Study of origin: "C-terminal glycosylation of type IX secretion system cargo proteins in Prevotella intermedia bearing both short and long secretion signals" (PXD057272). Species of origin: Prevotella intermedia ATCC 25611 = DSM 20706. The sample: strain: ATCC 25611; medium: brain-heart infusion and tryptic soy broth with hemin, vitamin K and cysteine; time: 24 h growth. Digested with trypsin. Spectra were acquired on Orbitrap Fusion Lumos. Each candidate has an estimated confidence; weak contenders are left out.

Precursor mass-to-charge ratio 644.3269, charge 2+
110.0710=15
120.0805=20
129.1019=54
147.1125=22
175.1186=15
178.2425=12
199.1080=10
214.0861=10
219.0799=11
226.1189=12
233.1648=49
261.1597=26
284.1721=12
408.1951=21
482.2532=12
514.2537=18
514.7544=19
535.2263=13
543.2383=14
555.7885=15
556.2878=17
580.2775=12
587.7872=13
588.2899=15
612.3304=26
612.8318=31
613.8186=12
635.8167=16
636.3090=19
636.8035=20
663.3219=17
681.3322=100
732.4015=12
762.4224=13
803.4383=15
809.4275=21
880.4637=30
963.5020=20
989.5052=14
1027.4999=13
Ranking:
#1 LFM[Oxidation]AKPNEGHK (prob. 99%)
PTMs: oxidation on M3 | Share of listed intensity explained: 77% | Bonds covered: 7 of 10 | Measured neutral mass: 1286.639 Da | Stretches of unproven order: P6-G9
Fragment matches: 110.0710 -> Imm-H; 120.0805 -> Imm-F; 129.1019 -> y1-H2O+; 147.1125 -> y1+; 219.0799 -> int M[Oxidation]A; 233.1648 -> a2+; 261.1597 -> b2+; 284.1721 -> y2+; 408.1951 -> b3+; 482.2532 -> y9-CH4SO++; 514.2537 -> y9++; 514.7544 -> y9++ isotope; 535.2263 -> int PNEGH; 555.7885 -> y10-CH4SO++; 556.2878 -> y10-CH4SO++ isotope; 587.7872 -> y10++; 588.2899 -> y10++ isotope; 612.3304 -> precursor-CH4SO++; 612.8318 -> precursor-CH4SO++ isotope; 635.8167 -> precursor-NH3++; 663.3219 -> y6-H2O+; 681.3322 -> y6+; 809.4275 -> y7+; 880.4637 -> y8+; 963.5020 -> y9-CH4SO+; 1027.4999 -> y9+